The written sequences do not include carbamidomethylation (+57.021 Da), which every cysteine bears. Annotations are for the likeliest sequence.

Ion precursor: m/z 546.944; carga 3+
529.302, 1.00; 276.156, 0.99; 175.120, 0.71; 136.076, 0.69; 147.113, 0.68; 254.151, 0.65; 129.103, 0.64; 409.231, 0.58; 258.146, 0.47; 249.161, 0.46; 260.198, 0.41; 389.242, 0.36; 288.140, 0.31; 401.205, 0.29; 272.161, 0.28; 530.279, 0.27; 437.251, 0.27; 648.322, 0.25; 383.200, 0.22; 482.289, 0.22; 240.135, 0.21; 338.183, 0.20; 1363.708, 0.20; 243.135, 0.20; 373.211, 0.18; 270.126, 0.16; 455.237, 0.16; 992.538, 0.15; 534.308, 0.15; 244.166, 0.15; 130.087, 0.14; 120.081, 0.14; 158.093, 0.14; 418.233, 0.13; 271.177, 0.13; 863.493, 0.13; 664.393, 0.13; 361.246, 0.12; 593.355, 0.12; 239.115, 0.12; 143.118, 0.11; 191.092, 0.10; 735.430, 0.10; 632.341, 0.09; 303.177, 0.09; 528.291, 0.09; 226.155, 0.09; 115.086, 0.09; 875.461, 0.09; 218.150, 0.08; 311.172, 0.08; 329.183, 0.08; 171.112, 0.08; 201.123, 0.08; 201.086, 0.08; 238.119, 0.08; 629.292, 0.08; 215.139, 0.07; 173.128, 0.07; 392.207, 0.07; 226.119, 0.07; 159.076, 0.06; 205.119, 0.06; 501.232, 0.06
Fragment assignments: 147.113 -> y1 | 218.150 -> y2 | 418.233 -> y4 | 648.322 -> y6 | 239.115 -> b2 | 338.183 -> b3 | 437.251 -> b4 | 534.308 -> b5 | 129.103 -> y1-H2O | 130.087 -> y1-NH3 | 201.123 -> y2-NH3 | 329.183 -> y3-H2O | 401.205 -> y4-NH3
Shortlist:
- THVVPPCTVTEAEAK - very strong, 99%
Elemental formula: C70H115N19O24S | Monoisotopic mass: 1637.8083 Da | Cleavages seen: 8 of 14

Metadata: Organism(s): Streptomyces rimosus subsp. rimosus. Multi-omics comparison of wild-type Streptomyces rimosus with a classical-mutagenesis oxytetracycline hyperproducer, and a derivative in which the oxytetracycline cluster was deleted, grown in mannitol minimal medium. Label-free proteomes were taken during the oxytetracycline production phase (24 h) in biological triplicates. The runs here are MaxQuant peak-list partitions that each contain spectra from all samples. Recorded for this sample: material: cells. The protease used was trypsin. Spectrometer: Q Exactive HF. Charge deconvolution was applied to those fragments whose charge was readable.